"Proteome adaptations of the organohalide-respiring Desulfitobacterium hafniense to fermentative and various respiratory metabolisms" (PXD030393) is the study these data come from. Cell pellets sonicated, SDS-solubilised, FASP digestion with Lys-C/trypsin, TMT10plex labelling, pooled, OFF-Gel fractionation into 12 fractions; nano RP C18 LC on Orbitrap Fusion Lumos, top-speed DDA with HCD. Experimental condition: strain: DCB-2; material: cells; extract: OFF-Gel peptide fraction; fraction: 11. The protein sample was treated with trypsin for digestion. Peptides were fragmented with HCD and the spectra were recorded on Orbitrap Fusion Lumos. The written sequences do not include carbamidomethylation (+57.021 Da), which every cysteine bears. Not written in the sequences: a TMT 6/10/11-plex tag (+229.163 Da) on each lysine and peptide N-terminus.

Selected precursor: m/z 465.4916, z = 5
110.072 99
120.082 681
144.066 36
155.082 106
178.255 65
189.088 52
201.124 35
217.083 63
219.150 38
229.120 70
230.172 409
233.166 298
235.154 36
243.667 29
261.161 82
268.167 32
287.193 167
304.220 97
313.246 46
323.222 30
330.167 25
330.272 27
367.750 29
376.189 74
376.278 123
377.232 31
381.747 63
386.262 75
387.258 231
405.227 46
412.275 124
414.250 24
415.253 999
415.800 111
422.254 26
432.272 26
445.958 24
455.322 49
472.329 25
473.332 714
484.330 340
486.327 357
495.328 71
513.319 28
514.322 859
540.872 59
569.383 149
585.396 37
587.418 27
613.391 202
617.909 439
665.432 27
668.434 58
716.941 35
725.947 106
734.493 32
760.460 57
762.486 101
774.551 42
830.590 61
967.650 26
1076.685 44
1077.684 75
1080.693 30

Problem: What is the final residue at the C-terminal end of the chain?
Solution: Residue: lysine (K).

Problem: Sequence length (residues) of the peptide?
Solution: 15 residues in total.

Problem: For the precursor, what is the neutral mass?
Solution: The neutral mass is 2322.422 Da, from (m/z − 1.00728) × 5.

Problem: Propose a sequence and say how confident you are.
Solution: GQVVFLDTPGIHKPK - 0.99

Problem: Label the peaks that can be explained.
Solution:
110.07	imm. H
120.08	imm. F
155.08	internal PG
189.09	internal DT-CO
201.12	internal LD-CO
217.08	internal DT
229.12	internal LD
230.17	intact tag
233.17	internal FL-CO
261.16	internal FL
268.17	internal PGI
287.19	b1
323.22	y4 3+
330.17	internal LDT
376.19	internal FLD
376.28	y1
387.26	a2
405.23	internal PGIH
412.28	y7 3+
415.25	b2
415.80	y3 2+
445.96	y8 3+
455.32	y2-H2O
473.33	y2
484.33	y4 2+
486.33	a3
495.33	internal HK
514.32	b3
540.87	y5 2+
569.38	y6 2+
585.40	a4
613.39	b4
617.91	y7 2+
665.43	internal GIHK
668.43	y8 2+
716.94	y9-H2O 2+
725.95	y9 2+
760.46	b5
762.49	internal PGIHK
830.59	y3
967.65	y4

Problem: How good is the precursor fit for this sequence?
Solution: Referenced to the computed m/z of 465.4879, the error is +7.9 ppm.

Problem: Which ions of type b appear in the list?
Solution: b1, b2, b3, b4 and b5.

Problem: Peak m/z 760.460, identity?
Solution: That's b5 at m/z 760.460, in other words the first 5 residues (GQVVF), charge 1+.

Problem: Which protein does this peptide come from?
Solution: GTPase Era (era, B8FUL0), residues 60 to 74.